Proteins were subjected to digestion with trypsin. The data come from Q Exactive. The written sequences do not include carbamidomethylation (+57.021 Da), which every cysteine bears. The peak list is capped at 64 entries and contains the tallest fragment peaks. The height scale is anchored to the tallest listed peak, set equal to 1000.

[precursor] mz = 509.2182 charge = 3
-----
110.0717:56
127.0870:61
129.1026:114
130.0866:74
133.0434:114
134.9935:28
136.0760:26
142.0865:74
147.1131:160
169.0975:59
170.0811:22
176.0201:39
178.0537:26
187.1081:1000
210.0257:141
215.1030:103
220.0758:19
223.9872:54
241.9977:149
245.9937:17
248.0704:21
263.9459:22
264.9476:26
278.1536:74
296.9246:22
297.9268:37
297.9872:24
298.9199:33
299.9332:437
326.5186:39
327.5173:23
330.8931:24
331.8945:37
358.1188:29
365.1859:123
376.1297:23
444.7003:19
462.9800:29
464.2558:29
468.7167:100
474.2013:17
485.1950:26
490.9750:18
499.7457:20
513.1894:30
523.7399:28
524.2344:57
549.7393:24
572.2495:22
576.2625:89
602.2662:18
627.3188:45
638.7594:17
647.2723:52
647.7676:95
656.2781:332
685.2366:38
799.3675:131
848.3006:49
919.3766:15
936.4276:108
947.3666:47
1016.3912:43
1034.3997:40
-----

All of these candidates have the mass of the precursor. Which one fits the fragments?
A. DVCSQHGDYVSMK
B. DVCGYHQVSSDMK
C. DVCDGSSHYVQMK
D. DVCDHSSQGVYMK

A, peptide DVCSQHGDYVSMK. In terms of matched b and y ions, the counts are 11 for A, 5 for B, 5 for C and 5 for D.

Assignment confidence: 0.99
Peak labels: {"Imm-H": 110.0717, "y1-H2O+": 129.1026, "y1-NH3+": 130.0866, "Imm-C(cam)": 133.0434, "Imm-Y": 136.0760, "y1+": 147.1131, "a2+": 187.1081, "b2+": 215.1030, "internal-CS-CO": 220.0758, "internal-CS": 248.0704, "y2+": 278.1536, "internal-CSQ-H2O": 358.1188, "y3+": 365.1859, "internal-CSQ": 376.1297, "y4+": 464.2558, "y8++": 468.7167, "internal-CSQH": 513.1894, "y9-H2O++": 523.7399, "y9-NH3++": 524.2344, "y10++": 576.2625, "y5+": 627.3188, "y11-H2O++": 647.2723, "y11-NH3++": 647.7676, "y11++": 656.2781, "y7+": 799.3675, "y8+": 936.4276}